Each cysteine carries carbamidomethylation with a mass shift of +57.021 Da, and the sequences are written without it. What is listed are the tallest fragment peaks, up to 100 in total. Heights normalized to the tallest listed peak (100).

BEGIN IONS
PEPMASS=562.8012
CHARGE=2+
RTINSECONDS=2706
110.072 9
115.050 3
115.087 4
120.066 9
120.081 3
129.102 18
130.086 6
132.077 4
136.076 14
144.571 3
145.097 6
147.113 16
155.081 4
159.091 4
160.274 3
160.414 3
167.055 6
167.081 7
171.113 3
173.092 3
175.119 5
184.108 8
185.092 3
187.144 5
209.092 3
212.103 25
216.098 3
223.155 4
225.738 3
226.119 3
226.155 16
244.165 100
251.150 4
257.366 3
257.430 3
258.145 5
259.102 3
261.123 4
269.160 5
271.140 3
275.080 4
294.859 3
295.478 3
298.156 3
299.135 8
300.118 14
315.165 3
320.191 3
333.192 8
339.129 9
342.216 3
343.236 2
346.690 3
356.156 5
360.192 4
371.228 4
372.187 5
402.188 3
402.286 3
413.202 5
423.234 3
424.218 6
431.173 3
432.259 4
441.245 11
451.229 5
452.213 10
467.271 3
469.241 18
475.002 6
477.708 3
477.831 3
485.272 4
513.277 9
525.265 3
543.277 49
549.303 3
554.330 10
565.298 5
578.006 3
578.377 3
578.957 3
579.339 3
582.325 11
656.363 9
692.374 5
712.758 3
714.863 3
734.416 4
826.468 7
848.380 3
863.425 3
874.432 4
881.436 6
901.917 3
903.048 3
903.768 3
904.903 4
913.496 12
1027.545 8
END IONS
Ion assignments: y1 = 147.11, y2 = 244.17, y5 = 543.28, y6 = 656.36, y8 = 826.47, y9 = 913.50, y10 = 1027.55, b2 = 212.10, b3 = 299.14, b4 = 356.16, b5 = 469.24, b6 = 582.33, b9 = 881.44, y1-H2O = 129.10, y1-NH3 = 130.09, y2-H2O = 226.16, y5-H2O = 525.27, b4-NH3 = 339.13, b5-H2O = 451.23, b5-NH3 = 452.21, b6-NH3 = 565.30, b9-H2O = 863.43, a2 = 184.11, a3 = 271.14, a5 = 441.25, a6 = 554.33, int. PS-H2O = 167.08, int. GL = 171.11, int. PS = 185.09, int. SGL = 258.15, int. NSG = 259.10, int. PSD = 300.12, int. SGLI = 371.23, int. NSGL = 372.19, int. IPSD = 413.20
Leading candidate: PNSGLIPSDPK
Estimated confidence: 0.99
PTMs: none
Explained intensity: 63%
Neutral mass: 1123.588 Da
Termini: one end was not made by the enzyme

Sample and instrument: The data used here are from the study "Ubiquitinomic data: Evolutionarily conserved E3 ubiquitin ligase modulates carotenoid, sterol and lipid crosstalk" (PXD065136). The specimen is from Phaffia rhodozyma. Peptides were produced with trypsin as the protease. These are HCD spectra acquired on Q Exactive HF-X.